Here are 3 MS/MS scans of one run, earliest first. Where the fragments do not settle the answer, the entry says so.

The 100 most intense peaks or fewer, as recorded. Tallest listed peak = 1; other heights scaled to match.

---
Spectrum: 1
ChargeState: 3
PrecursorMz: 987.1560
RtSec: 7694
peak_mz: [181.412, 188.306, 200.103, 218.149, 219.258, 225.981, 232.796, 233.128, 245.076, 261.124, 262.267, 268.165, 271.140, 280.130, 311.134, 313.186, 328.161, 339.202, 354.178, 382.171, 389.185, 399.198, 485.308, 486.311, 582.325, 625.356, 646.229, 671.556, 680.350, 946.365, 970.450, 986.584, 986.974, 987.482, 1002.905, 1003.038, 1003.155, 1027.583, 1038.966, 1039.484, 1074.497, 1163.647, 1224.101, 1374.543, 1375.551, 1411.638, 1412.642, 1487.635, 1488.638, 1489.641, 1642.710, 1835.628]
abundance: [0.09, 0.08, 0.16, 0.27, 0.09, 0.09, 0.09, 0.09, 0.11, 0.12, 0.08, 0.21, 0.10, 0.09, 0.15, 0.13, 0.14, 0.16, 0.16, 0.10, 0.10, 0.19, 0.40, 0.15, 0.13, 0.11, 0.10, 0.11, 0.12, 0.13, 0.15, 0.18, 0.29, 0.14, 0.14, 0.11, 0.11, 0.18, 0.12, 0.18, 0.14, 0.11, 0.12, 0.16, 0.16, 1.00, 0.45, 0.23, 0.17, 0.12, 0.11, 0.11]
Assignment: AGAQAILSVAPYYNKPSQEGYYQHFR at M+1 [very likely]
Calculated mass: 2957.4460 Da
Protein match: 4-hydroxy-tetrahydrodipicolinate synthase (dapA, Q8KC06)
Peak labels:
b3	200.10
internal VAP	268.17
internal AQA	271.14
b4-NH3	311.13
internal QAI	313.19
b4	328.16
b5-NH3	382.17
b5	399.20
y7	970.45
y17++	1074.50
y20++	1224.10
y11	1411.64
y11 M+1	1412.64

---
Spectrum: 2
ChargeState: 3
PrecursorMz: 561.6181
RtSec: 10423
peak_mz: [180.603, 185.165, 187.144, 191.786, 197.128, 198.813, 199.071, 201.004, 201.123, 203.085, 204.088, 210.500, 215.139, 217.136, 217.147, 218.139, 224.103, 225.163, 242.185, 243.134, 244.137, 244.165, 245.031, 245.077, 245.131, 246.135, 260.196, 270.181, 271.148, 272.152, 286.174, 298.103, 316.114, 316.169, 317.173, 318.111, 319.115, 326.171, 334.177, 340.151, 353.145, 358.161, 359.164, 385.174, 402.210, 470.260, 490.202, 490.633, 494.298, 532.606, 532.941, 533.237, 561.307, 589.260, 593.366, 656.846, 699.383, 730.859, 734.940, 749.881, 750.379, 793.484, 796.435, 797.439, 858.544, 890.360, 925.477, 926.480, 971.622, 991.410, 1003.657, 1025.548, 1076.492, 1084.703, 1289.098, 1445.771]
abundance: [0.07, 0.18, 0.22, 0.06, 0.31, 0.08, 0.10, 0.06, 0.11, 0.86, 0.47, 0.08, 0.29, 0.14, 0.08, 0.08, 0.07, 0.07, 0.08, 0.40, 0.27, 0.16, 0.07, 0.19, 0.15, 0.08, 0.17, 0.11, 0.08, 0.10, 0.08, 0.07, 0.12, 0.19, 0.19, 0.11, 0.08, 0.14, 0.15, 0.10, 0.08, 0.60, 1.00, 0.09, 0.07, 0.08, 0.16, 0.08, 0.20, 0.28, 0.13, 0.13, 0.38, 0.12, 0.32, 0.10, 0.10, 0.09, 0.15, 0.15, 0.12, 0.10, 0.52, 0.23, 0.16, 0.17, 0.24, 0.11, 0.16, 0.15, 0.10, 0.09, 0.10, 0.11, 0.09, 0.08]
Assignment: SPGEPVWDTVVAYLK and a sodium ion in place of a proton (+21.982 Da), position not fixed by the fragments [toss-up]
Peak labels:
b3-H2O	224.10
y2-H2O	242.19
y2	260.20
b4-H2O	353.15
y4	494.30
y14+++	532.61
y14+++ M+1	532.94
y5	593.37
y11++	656.85
y13++	749.88
y13++ M+1	750.38
y7	793.48
b8	890.36
b9	991.41

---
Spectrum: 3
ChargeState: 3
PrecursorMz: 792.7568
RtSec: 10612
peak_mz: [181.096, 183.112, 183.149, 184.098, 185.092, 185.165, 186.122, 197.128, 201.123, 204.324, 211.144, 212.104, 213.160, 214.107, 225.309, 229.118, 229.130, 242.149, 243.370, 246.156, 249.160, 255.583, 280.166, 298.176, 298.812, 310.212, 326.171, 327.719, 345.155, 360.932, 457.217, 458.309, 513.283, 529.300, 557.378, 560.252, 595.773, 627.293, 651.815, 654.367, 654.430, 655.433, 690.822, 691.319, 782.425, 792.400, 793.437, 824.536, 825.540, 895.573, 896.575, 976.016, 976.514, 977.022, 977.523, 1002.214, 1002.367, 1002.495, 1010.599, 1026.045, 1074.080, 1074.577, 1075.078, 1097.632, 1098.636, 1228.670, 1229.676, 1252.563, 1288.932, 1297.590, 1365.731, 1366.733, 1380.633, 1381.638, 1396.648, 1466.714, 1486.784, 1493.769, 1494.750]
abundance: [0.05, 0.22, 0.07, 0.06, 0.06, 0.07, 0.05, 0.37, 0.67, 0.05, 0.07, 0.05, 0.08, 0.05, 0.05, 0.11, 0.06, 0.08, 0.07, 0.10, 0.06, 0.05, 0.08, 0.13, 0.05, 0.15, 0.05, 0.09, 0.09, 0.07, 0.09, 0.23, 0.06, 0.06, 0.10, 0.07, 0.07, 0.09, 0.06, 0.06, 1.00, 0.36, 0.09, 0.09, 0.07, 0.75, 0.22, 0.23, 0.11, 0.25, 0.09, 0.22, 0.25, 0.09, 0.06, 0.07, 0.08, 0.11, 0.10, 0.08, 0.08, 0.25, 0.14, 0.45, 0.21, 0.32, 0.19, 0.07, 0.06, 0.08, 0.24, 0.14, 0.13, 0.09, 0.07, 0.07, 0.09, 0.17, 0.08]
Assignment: EVPVTGWLQHMSDAGIPVLVAR at M+1 [near certain]
Calculated mass: 2374.2467 Da
Protein match: Carotenoid phi-ring synthase (crtU, Q8KFK3)
Peak labels:
internal IP-CO	183.15
internal VL-CO	185.17
internal VP	197.13
a2	201.12
internal IP	211.14
internal VL	213.16
b2	229.12
y2-NH3	229.13
internal LQ	242.15
y2	246.16
a3	298.18
internal IPV	310.21
b3	326.17
y6++	327.72
internal TGW	345.16
y4	458.31
y5	557.38
y6	654.43
y6 M+1	655.43
y8	824.54
y8 M+1	825.54
y9	895.57
y9 M+1	896.58
y18++	976.02
y18++ M+1	976.51
y18++ M+2	977.02
y18++ M+3	977.52
y10	1010.60
y20++	1074.08
y20++ M+1	1074.58
y20++ M+2	1075.08
y11	1097.63
y11 M+1	1098.64
y12	1228.67
y12 M+1	1229.68
y13	1365.73
y13 M+1	1366.73

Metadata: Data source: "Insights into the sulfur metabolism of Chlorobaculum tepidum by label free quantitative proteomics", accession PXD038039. Sampled organism(s): Chlorobaculum tepidum TLS. Proteolysis: trypsin. MS2 fragmentation method: HCD.